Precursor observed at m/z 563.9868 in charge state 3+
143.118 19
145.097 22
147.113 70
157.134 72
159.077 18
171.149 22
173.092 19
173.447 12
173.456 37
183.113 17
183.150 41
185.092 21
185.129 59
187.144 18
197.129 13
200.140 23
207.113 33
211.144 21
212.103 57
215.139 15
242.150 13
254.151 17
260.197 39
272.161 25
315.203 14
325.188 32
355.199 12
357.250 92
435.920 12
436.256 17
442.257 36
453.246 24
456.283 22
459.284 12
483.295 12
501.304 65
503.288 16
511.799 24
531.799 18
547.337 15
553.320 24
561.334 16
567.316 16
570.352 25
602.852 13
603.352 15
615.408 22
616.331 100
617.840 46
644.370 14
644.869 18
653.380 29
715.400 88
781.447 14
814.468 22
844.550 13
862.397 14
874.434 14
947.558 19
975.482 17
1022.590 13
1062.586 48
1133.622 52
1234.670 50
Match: IATGLTADCTKLELLK
Confidence: confident
Modified residues: none
Calculated mass: 1688.9383 Da
Error: +0.2 ppm
Cleavages seen: 10 of 15
Protein: Electron transfer flavoprotein FAD-binding domain protein (etfA, D5RDU7)
Protein positions: 171-186
Species: Fusobacterium nucleatum
Precursor neutral mass: 1688.939 Da
What each peak is: 147.113 is y1, 157.134 is a2, 185.129 is b2, 187.144 is y3^2+, 254.151 is int TGL-H2O, 260.197 is y2, 272.161 is int TGL, 325.188 is b4-H2O, 456.283 is b5, 531.799 is y9^2+, 567.316 is y10^2+, 615.408 is y5, 617.840 is y11^2+, 844.550 is y7, 947.558 is y8, 1062.586 is y9, 1133.622 is y10, 1234.670 is y11

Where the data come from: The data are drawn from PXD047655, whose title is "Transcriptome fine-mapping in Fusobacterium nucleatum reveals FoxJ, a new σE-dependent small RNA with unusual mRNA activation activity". This sample is of Fusobacterium nucleatum subsp. nucleatum ATCC 23726 origin. The sample: strain: ATCC 23726; material: cells; genome: NZ_CP028109.1. Peptides were generated by digestion with trypsin. Peptides were fragmented with HCD and the spectra were recorded on Orbitrap Fusion.